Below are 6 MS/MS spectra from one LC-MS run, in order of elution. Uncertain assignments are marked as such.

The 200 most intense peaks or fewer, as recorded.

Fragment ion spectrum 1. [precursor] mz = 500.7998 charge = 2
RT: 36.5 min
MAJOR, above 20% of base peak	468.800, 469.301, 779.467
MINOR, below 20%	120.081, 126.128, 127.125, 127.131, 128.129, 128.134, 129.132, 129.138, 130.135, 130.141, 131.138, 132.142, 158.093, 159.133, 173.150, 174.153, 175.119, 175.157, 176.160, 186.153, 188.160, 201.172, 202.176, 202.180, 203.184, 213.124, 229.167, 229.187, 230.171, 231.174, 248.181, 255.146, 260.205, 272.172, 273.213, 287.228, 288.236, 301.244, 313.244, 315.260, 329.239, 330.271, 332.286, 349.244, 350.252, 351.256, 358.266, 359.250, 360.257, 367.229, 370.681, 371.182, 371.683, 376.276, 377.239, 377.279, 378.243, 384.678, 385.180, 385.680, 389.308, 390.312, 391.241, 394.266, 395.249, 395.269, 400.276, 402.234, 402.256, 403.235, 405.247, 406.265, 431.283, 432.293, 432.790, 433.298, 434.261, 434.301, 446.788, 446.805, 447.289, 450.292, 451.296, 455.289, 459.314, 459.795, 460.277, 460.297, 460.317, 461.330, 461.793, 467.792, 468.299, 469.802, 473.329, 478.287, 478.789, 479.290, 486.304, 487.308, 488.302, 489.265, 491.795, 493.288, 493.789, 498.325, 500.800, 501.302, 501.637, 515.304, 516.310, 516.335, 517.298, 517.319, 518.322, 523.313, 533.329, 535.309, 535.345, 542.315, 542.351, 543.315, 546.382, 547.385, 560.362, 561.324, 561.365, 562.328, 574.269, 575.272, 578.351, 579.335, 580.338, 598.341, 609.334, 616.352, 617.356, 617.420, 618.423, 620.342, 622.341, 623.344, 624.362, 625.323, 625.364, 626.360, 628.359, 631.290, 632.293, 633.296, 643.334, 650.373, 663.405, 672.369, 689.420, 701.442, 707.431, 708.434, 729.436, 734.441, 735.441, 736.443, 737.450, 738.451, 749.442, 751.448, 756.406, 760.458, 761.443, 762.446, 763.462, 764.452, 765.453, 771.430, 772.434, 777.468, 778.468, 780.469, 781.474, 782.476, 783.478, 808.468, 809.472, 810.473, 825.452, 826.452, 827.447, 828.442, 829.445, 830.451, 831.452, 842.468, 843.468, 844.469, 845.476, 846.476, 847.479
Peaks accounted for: 175.119: y1 +R; 272.172: y2 +P; 486.304: y4 +TI; 672.369: y6 +AD; 329.239: b1 +[+229.1629]-V; 400.276: b2 +A; 515.304: b3 +D; 616.352: b4 +T; 729.436: b5 +I; 158.093: y1-NH3; 255.146: y2-NH3; 468.299: y4-H2O; 598.341: b4-H2O; 808.468: b6-H2O; 301.244: a1; 701.442: a5; 491.795: precursor-H2O++; 500.800: precursor++; 230.171: whole tag; 126.128: tag reporter; 127.125: tag reporter; 127.131: tag reporter; 128.129: tag reporter; 128.134: tag reporter; 129.132: tag reporter; 129.138: tag reporter; 130.135: tag reporter; 130.141: tag reporter; 131.138: tag reporter; 132.142: tag reporter iso1; 231.174: whole tag iso1; 487.308: y4 iso1; 501.302: precursor++ iso1; 516.310: b3 iso1; 617.356: b4 iso1
Assignment: [+229.1629]-VADTIPR, 75%; alternatively [+229.1629]-VADTLPR, 10%; alternatively none of these, 15%

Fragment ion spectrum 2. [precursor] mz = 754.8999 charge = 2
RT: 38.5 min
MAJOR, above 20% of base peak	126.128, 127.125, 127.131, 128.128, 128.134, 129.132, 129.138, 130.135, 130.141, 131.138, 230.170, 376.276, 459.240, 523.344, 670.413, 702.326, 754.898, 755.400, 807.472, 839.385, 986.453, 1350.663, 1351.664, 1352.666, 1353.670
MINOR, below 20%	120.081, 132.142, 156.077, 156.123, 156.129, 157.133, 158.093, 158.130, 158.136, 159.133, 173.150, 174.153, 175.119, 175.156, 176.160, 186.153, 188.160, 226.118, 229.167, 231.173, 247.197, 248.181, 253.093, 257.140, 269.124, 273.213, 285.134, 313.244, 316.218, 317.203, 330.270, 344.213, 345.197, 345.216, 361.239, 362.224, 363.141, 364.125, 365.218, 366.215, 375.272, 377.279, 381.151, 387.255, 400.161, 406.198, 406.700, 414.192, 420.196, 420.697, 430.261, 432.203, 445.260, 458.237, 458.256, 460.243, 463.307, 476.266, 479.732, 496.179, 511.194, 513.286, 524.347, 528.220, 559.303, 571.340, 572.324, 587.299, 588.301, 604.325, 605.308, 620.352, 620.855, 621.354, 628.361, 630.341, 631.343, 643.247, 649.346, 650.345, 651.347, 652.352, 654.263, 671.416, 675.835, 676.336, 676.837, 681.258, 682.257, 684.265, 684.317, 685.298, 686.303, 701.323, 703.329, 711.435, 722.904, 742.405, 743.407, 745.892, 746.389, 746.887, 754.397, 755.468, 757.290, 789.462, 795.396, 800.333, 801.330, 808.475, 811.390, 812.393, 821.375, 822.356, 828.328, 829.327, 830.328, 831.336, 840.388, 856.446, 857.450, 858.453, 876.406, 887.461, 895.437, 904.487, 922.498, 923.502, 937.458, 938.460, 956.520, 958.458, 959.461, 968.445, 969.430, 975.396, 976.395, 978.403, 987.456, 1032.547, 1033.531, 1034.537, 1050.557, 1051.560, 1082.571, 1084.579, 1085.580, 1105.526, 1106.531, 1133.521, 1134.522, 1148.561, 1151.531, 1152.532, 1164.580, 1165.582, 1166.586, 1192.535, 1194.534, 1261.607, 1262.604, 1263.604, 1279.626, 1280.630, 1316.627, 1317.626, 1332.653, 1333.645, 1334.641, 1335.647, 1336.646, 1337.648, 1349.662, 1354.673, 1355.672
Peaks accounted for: 376.276: y1 +K[+229.1629]; 523.344: y2 +F; 670.413: y3 +F; 807.472: y4 +H; 922.498: y5 +D; 1050.557: y6 +Q; 1165.582: y7 +D; 344.213: b1 +[+229.1629]-N; 459.240: b2 +D; 587.299: b3 +Q; 702.326: b4 +D; 839.385: b5 +H; 420.196: b5++; 986.453: b6 +F; 1133.521: b7 +F; 789.462: y4-H2O; 904.487: y5-H2O; 1032.547: y6-H2O; 1033.531: y6-NH3; 1148.561: y7-NH3; 684.317: b4-H2O; 685.298: b4-NH3; 821.375: b5-H2O; 822.356: b5-NH3; 968.445: b6-H2O; 969.430: b6-NH3; 316.218: a1; 559.303: a3; 811.390: a5; 958.458: a6; 1105.526: a7; 745.892: precursor-H2O++; 746.389: precursor-NH3++; 754.898: precursor++; 253.093: DH internal; 257.140: HF-CO internal; 285.134: HF internal; 381.151: QDH internal; 400.161: DHF internal; 432.203: HFF internal; 496.179: DQDH internal; 528.220: QDHF internal; 120.081: immonium F; 230.170: whole tag; 126.128: tag reporter; 127.125: tag reporter; 127.131: tag reporter; 128.128: tag reporter; 128.134: tag reporter; 129.132: tag reporter; 129.138: tag reporter; 130.135: tag reporter; 130.141: tag reporter; 131.138: tag reporter; 132.142: tag reporter iso1; 231.173: whole tag iso1; 345.216: b1 iso1; 377.279: y1 iso1; 420.697: b5++ iso1; 460.243: b2 iso1; 524.347: y2 iso1; 588.301: b3 iso1; 671.416: y3 iso1; 686.303: b4-NH3 iso1; 703.329: b4 iso1; 746.887: precursor-NH3++ iso1; 755.400: precursor++ iso1; 808.475: y4 iso1; 812.393: a5 iso1; 840.388: b5 iso1; 923.502: y5 iso1; 959.461: a6 iso1; 987.456: b6 iso1; 1034.537: y6-NH3 iso1; 1051.560: y6 iso1; 1106.531: a7 iso1; 1134.522: b7 iso1; 1166.586: y7 iso1
Assignment: [+229.1629]-NDQDHFFK[+229.1629], 99%
PTMs: a TMT 6/10/11-plex tag on the N-terminus and a TMT 6/10/11-plex tag on K8
Chemical formula: C63[13C]8H103N15[15N]2O19
Explained intensity: 77%
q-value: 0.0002
Organism: Drosophila melanogaster

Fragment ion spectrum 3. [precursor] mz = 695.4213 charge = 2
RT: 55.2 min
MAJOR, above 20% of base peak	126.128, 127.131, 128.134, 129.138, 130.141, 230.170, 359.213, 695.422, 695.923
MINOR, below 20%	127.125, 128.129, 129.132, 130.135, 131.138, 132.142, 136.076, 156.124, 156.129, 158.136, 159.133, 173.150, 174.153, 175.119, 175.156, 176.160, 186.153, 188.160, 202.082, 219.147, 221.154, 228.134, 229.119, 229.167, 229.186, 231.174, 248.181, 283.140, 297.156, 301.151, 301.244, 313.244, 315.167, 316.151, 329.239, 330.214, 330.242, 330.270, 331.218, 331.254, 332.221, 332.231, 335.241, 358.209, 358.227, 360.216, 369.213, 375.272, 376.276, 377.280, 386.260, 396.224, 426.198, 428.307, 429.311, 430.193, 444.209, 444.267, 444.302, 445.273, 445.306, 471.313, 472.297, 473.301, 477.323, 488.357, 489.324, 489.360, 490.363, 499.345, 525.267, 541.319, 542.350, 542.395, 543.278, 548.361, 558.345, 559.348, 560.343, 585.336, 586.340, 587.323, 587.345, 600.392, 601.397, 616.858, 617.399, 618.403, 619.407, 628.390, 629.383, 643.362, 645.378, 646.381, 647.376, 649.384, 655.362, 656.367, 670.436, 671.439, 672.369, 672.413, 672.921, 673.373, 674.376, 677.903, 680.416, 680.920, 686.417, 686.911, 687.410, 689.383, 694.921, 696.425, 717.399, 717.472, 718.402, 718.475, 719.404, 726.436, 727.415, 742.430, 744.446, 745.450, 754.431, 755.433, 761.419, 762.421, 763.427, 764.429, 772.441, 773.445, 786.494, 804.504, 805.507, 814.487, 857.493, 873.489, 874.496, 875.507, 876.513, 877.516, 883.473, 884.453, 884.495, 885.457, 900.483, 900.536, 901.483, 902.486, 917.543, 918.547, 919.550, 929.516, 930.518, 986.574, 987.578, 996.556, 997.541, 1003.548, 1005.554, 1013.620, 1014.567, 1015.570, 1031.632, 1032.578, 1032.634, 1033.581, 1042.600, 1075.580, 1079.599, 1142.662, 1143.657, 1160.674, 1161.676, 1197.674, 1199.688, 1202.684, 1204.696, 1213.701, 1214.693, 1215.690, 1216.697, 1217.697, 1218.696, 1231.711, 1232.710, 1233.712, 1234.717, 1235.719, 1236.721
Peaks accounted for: 376.276: y1 +K[+229.1629]; 489.360: y2 +L; 618.403: y3 +E; 717.472: y4 +V; 804.504: y5 +S; 918.547: y6 +N; 1031.632: y7 +I; 359.213: b1 +[+229.1629]-E; 472.297: b2 +I; 586.340: b3 +N; 673.373: b4 +S; 772.441: b5 +V; 901.483: b6 +E; 1014.567: b7 +L; 600.392: y3-H2O; 786.494: y5-H2O; 900.536: y6-H2O; 1013.620: y7-H2O; 655.362: b4-H2O; 754.431: b5-H2O; 883.473: b6-H2O; 884.453: b6-NH3; 996.556: b7-H2O; 997.541: b7-NH3; 331.218: a1; 444.302: a2; 558.345: a3; 645.378: a4; 744.446: a5; 873.489: a6; 986.574: a7; 686.417: precursor-H2O++; 686.911: precursor-NH3++; 695.422: precursor++; 202.082: NS internal; 228.134: IN internal; 229.119: VE internal; 283.140: NSV-H2O internal; 297.156: INS-H2O internal; 301.151: NSV internal; 315.167: INS internal; 316.151: SVE internal; 430.193: NSVE internal; 230.170: whole tag; 126.128: tag reporter; 127.125: tag reporter; 127.131: tag reporter; 128.129: tag reporter; 128.134: tag reporter; 129.132: tag reporter; 129.138: tag reporter; 130.135: tag reporter; 130.141: tag reporter; 131.138: tag reporter; 132.142: tag reporter iso1; 231.174: whole tag iso1; 332.221: a1 iso1; 360.216: b1 iso1; 377.280: y1 iso1; 445.306: a2 iso1; 473.301: b2 iso1; 490.363: y2 iso1; 559.348: a3 iso1; 587.345: b3 iso1; 601.397: y3-H2O iso1; 619.407: y3 iso1; 646.381: a4 iso1; 656.367: b4-H2O iso1; 674.376: b4 iso1; 687.410: precursor-NH3++ iso1; 695.923: precursor++ iso1; 696.425: precursor++ iso2; 718.475: y4 iso1; 745.450: a5 iso1; 755.433: b5-H2O iso1; 773.445: b5 iso1; 805.507: y5 iso1; 874.496: a6 iso1; 875.507: a6 iso2; 876.513: a6 iso3; 885.457: b6-NH3 iso1; 902.486: b6 iso1; 919.550: y6 iso1; 987.578: a7 iso1; 1015.570: b7 iso1; 1032.634: y7 iso1
Assignment: [+229.1629]-EINSVELK[+229.1629], 99%
PTMs: a TMT 6/10/11-plex tag on the N-terminus and a TMT 6/10/11-plex tag on K8
Chemical formula: C56[13C]8H110N12[15N]2O19
Explained intensity: 83%
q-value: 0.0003
Organism: Drosophila melanogaster

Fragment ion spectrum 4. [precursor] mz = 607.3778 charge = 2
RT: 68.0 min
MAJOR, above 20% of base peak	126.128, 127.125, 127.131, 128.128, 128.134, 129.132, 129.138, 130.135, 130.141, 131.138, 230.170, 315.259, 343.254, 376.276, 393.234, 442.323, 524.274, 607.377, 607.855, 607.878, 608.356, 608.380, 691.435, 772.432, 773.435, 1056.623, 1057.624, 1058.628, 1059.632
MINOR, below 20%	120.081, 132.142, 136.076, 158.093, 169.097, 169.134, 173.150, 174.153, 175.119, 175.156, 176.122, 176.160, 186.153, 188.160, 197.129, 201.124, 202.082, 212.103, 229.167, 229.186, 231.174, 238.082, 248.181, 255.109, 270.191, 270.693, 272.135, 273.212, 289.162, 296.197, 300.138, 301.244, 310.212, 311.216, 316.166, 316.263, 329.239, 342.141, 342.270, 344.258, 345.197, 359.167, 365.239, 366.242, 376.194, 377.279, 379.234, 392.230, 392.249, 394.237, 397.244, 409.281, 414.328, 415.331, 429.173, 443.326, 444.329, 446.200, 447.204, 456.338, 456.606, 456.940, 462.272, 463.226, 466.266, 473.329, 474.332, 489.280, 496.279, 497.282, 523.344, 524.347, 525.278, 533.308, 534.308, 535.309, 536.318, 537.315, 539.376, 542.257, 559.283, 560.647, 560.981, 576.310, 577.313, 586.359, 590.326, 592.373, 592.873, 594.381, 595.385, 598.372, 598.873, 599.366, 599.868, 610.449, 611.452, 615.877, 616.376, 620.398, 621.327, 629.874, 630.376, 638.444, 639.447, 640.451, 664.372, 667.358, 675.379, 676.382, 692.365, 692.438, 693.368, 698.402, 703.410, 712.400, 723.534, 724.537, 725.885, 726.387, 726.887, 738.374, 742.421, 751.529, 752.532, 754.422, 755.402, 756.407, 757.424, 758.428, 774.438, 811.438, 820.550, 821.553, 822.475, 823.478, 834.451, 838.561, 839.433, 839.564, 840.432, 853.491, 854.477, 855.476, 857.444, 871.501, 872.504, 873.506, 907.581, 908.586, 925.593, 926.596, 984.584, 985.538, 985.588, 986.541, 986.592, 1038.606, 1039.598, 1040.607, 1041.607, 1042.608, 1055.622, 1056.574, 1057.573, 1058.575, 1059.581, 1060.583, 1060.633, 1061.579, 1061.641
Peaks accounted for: 175.119: y1 +R; 289.162: y2 +N; 376.194: y3 +S; 463.226: y4 +S; 576.310: y5 +L; 675.379: y6 +V; 772.432: y7 +P; 871.501: y8 +V; 343.254: b1 +[+229.1629]-L; 442.323: b2 +V; 539.376: b3 +P; 638.444: b4 +V; 751.529: b5 +L; 838.561: b6 +S; 925.593: b7 +S; 158.093: y1-NH3; 272.135: y2-NH3; 359.167: y3-NH3; 446.200: y4-NH3; 559.283: y5-NH3; 754.422: y7-H2O; 755.402: y7-NH3; 853.491: y8-H2O; 854.477: y8-NH3; 820.550: b6-H2O; 907.581: b7-H2O; 315.259: a1; 414.328: a2; 610.449: a4; 723.534: a5; 598.372: precursor-H2O++; 607.377: precursor++; 296.197: VPV internal; 310.212: PVL internal; 397.244: PVLS internal; 409.281: VPVL internal; 230.170: whole tag; 126.128: tag reporter; 127.125: tag reporter; 127.131: tag reporter; 128.128: tag reporter; 128.134: tag reporter; 129.132: tag reporter; 129.138: tag reporter; 130.135: tag reporter; 130.141: tag reporter; 131.138: tag reporter; 132.142: tag reporter iso1; 176.122: y1 iso1; 231.174: whole tag iso1; 311.216: PVL internal iso1; 316.263: a1 iso1; 344.258: b1 iso1; 415.331: a2 iso1; 443.326: b2 iso1; 444.329: b2 iso2; 447.204: y4-NH3 iso1; 577.313: y5 iso1; 607.878: precursor++ iso1; 608.380: precursor++ iso2; 611.452: a4 iso1; 639.447: b4 iso1; 640.451: b4 iso2; 676.382: y6 iso1; 724.537: a5 iso1; 752.532: b5 iso1; 756.407: y7-NH3 iso1; 773.435: y7 iso1; 774.438: y7 iso2; 821.553: b6-H2O iso1; 839.564: b6 iso1; 855.476: y8-NH3 iso1; 872.504: y8 iso1; 873.506: y8 iso2; 908.586: b7-H2O iso1; 926.596: b7 iso1
Assignment: [+229.1629]-LVPVLSSNR, 99%
PTMs: a TMT 6/10/11-plex tag on the N-terminus
Chemical formula: C51[13C]4H97N14[15N]O15
Explained intensity: 64%
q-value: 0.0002
Organism: Drosophila melanogaster

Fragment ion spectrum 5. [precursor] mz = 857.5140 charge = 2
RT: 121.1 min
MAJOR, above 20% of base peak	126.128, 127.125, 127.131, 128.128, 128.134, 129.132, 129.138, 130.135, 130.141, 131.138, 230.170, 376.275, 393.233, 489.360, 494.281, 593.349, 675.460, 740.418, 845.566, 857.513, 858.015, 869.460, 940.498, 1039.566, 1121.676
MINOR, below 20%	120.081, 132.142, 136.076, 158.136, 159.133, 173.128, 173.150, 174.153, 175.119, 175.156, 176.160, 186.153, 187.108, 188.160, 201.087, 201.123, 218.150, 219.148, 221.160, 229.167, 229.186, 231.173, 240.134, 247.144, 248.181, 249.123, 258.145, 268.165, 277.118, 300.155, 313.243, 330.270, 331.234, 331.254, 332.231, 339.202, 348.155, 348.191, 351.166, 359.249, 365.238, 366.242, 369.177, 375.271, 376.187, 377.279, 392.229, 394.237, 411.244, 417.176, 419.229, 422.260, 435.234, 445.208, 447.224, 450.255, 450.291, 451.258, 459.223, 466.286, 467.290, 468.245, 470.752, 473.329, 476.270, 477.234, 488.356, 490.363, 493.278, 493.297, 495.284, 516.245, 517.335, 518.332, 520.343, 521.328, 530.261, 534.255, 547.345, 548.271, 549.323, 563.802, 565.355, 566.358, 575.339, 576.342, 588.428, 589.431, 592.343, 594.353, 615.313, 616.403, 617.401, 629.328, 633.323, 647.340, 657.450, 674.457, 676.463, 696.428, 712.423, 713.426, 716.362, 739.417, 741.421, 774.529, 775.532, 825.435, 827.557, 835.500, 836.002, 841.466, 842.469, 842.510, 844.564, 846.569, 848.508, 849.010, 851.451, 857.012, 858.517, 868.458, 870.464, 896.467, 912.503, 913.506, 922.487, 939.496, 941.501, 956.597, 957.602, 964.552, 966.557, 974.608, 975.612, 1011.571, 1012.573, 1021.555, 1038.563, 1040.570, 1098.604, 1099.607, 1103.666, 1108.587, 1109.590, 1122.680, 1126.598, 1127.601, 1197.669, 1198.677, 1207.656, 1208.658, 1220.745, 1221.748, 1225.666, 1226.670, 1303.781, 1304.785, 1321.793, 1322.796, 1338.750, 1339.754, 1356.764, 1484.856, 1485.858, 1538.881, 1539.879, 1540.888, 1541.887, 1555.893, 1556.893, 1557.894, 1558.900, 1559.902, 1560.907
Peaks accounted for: 376.275: y1 +K[+229.1629]; 489.360: y2 +L; 588.428: y3 +V; 675.460: y4 +S; 774.529: y5 +V; 845.566: y6 +A; 974.608: y7 +E; 1121.676: y8 +F; 1220.745: y9 +V; 1321.793: y10 +T; 393.233: b1 +[+229.1629]-Y; 494.281: b2 +T; 593.349: b3 +V; 740.418: b4 +F; 869.460: b5 +E; 940.498: b6 +A; 1039.566: b7 +V; 1126.598: b8 +S; 1225.666: b9 +V; 1338.750: b10 +L; 359.249: y1-NH3; 657.450: y4-H2O; 827.557: y6-H2O; 956.597: y7-H2O; 1103.666: y8-H2O; 1303.781: y10-H2O; 476.270: b2-H2O; 575.339: b3-H2O; 851.451: b5-H2O; 922.487: b6-H2O; 1021.555: b7-H2O; 1108.587: b8-H2O; 1207.656: b9-H2O; 365.238: a1; 466.286: a2; 565.355: a3; 712.423: a4; 841.466: a5; 912.503: a6; 1011.571: a7; 1098.604: a8; 1197.669: a9; 848.508: precursor-H2O++; 857.513: precursor++; 173.128: TV-CO internal; 187.108: VS internal; 201.087: EA internal; 201.123: TV internal; 219.148: VF-CO internal; 240.134: AVS-H2O internal; 247.144: VF internal; 249.123: FE-CO internal; 258.145: AVS internal; 277.118: FE internal; 300.155: EAV internal; 348.155: FEA internal; 348.191: TVF internal; 376.187: VFE internal; 447.224: VFEA internal; 477.234: TVFE internal; 120.081: immonium F; 136.076: immonium Y; 230.170: whole tag; 126.128: tag reporter; 127.125: tag reporter; 127.131: tag reporter; 128.128: tag reporter; 128.134: tag reporter; 129.132: tag reporter; 129.138: tag reporter; 130.135: tag reporter; 130.141: tag reporter; 131.138: tag reporter; 132.142: tag reporter iso1; 231.173: whole tag iso1; 366.242: a1 iso1; 377.279: y1 iso1; 394.237: b1 iso1; 467.290: a2 iso1; 490.363: y2 iso1; 495.284: b2 iso1; 566.358: a3 iso1; 576.342: b3-H2O iso1; 589.431: y3 iso1; 594.353: b3 iso1; 676.463: y4 iso1; 713.426: a4 iso1; 741.421: b4 iso1; 775.532: y5 iso1; 842.469: a5 iso1; 846.569: y6 iso1; 849.010: precursor-H2O++ iso1; 858.015: precursor++ iso1; 858.517: precursor++ iso2; 870.464: b5 iso1; 913.506: a6 iso1; 941.501: b6 iso1; 957.602: y7-H2O iso1; 975.612: y7 iso1; 1012.573: a7 iso1; 1040.570: b7 iso1; 1099.607: a8 iso1; 1109.590: b8-H2O iso1; 1122.680: y8 iso1; 1127.601: b8 iso1; 1198.677: a9 iso1; 1208.658: b9-H2O iso1; 1221.748: y9 iso1; 1226.670: b9 iso1; 1304.785: y10-H2O iso1; 1322.796: y10 iso1; 1339.754: b10 iso1
Assignment: [+229.1629]-YTVFEAVSVLK[+229.1629], 99%
PTMs: a TMT 6/10/11-plex tag on the N-terminus and a TMT 6/10/11-plex tag on K11
Chemical formula: C76[13C]8H134N14[15N]2O21
Explained intensity: 90%
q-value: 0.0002
Organism: Drosophila melanogaster

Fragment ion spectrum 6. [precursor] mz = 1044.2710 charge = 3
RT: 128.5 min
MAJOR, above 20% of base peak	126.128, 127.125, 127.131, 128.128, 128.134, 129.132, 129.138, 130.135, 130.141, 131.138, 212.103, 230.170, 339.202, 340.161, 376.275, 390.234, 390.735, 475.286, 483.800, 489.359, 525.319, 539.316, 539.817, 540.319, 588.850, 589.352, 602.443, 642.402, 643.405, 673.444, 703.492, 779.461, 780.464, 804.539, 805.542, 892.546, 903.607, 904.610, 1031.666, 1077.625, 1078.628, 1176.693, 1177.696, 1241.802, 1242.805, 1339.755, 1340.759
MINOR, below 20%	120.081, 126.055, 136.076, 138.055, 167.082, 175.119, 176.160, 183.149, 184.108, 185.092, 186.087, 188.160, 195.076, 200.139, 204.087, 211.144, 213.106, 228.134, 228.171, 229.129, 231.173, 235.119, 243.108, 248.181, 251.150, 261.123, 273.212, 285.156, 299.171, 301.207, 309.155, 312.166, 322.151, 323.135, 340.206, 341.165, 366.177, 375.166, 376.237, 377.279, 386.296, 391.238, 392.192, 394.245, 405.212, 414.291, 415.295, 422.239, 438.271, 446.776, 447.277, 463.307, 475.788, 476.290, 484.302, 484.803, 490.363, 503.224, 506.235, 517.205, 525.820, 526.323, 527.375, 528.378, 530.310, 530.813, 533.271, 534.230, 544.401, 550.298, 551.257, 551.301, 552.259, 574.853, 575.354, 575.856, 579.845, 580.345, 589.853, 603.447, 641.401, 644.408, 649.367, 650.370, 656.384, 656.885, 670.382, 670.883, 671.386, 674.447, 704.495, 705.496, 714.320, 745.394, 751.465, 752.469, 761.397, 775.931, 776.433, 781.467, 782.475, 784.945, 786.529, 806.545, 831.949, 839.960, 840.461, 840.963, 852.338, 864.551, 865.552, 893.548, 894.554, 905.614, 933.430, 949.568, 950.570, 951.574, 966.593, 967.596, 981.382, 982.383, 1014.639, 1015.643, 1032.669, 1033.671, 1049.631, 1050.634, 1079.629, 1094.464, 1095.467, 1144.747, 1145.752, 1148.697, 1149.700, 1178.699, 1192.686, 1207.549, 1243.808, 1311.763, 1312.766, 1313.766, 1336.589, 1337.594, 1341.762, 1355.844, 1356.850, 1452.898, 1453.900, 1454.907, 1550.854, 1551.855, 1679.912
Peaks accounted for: 376.275: y1 +K[+229.1629]; 489.359: y2 +L; 602.443: y3 +L; 703.492: y4 +T; 804.539: y5 +T; 903.607: y6 +V; 1031.666: y7 +Q; 1144.747: y8 +L; 1241.802: y9 +P; 1355.844: y10 +N; 1452.898: y11 +P; 301.207: b1 +[+229.1629]-A; 414.291: b2 +I; 527.375: b3 +I; 642.402: b4 +D; 779.461: b5 +H; 390.234: b5++; 892.546: b6 +L; 446.776: b6++; 949.568: b7 +G; 475.286: b7++; 1077.625: b8 +Q; 539.316: b8++; 1176.693: b9 +V; 588.850: b9++; 1339.755: b10 +Y; 670.382: b10++; 1550.854: b12 +PN; 775.931: b12++; 839.960: b13++ +Q; 786.529: y5-H2O; 1014.639: y7-NH3; 530.310: b8-H2O++; 579.845: b9-H2O++; 273.212: a1; 386.296: a2; 751.465: a5; 864.551: a6; 1049.631: a8; 1148.697: a9; 1311.763: a10; 183.149: PL-CO internal; 184.108: PN-CO internal; 186.087: GQ internal; 200.139: QV-CO internal; 211.144: PL internal; 212.103: PN internal; 228.134: QV internal; 243.108: NQ internal; 251.150: HL internal; 261.123: YP internal; 285.156: GQV internal; 299.171: LGQ internal; 309.155: PNP internal; 339.202: PLQ internal; 340.161: PNQ internal; 366.177: IDH internal; 375.166: YPN internal; 422.239: PNPL internal; 438.271: PLQV internal; 503.224: YPNQ internal; 550.298: PNPLQ internal; 551.257: PNQPN internal; 649.367: PNPLQV internal; 136.076: immonium Y; 230.170: whole tag; 126.128: tag reporter; 127.125: tag reporter; 127.131: tag reporter; 128.128: tag reporter; 128.134: tag reporter; 129.132: tag reporter; 129.138: tag reporter; 130.135: tag reporter; 130.141: tag reporter; 131.138: tag reporter; 213.106: PN internal iso1; 231.173: whole tag iso1; 340.206: PLQ internal iso1; 341.165: PNQ internal iso1; 377.279: y1 iso1; 390.735: b5++ iso1; 391.238: b5++ iso2; 415.295: b2 iso1; 447.277: b6++ iso1; 475.788: b7++ iso1; 476.290: b7++ iso2; 490.363: y2 iso1; 528.378: b3 iso1; 530.813: b8-H2O++ iso1; 539.817: b8++ iso1; 540.319: b8++ iso2; 551.301: PNPLQ internal iso1; 552.259: PNQPN internal iso1; 580.345: b9-H2O++ iso1; 589.352: b9++ iso1; 589.853: b9++ iso2; 603.447: y3 iso1; 643.405: b4 iso1; 644.408: b4 iso2; 650.370: PNPLQV internal iso1; 670.883: b10++ iso1; 671.386: b10++ iso2; 704.495: y4 iso1; 705.496: y4 iso2; 752.469: a5 iso1; 776.433: b12++ iso1; 780.464: b5 iso1; 781.467: b5 iso2; 782.475: b5 iso3; 805.542: y5 iso1; 806.545: y5 iso2; 840.461: b13++ iso1; 840.963: b13++ iso2; 865.552: a6 iso1; 893.548: b6 iso1; 894.554: b6 iso2; 904.610: y6 iso1; 905.614: y6 iso2; 950.570: b7 iso1; 951.574: b7 iso2; 1015.643: y7-NH3 iso1; 1032.669: y7 iso1; 1033.671: y7 iso2; 1050.634: a8 iso1; 1078.628: b8 iso1; 1079.629: b8 iso2; 1145.752: y8 iso1; 1149.700: a9 iso1; 1177.696: b9 iso1; 1178.699: b9 iso2; 1242.805: y9 iso1; 1243.808: y9 iso2; 1312.766: a10 iso1; 1313.766: a10 iso2; 1340.759: b10 iso1; 1341.762: b10 iso2; 1356.850: y10 iso1; 1453.900: y11 iso1; 1454.907: y11 iso2; 1551.855: b12 iso1
Assignment: [+229.1629]-AIIDHLGQVYPNQPNPLQVTTLLK[+229.1629], 99%
PTMs: a TMT 6/10/11-plex tag on the N-terminus and a TMT 6/10/11-plex tag on K24
Chemical formula: C138[13C]8H238N34[15N]2O39
Explained intensity: 84%
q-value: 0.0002
Organism: Drosophila melanogaster

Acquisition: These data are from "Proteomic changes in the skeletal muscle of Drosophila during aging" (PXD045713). The sample under study is from Drosophila melanogaster. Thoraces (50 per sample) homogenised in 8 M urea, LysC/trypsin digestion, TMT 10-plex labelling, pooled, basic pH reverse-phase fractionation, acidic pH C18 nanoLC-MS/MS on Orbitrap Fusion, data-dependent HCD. Recorded for this sample: run type: fraction series; strain: w1118; material: thorax (skeletal muscle), male; mixed conditions: age 1 week and 8 weeks; fraction: 13. The digestion used trypsin. Instrument: Orbitrap Fusion (fragmentation by HCD).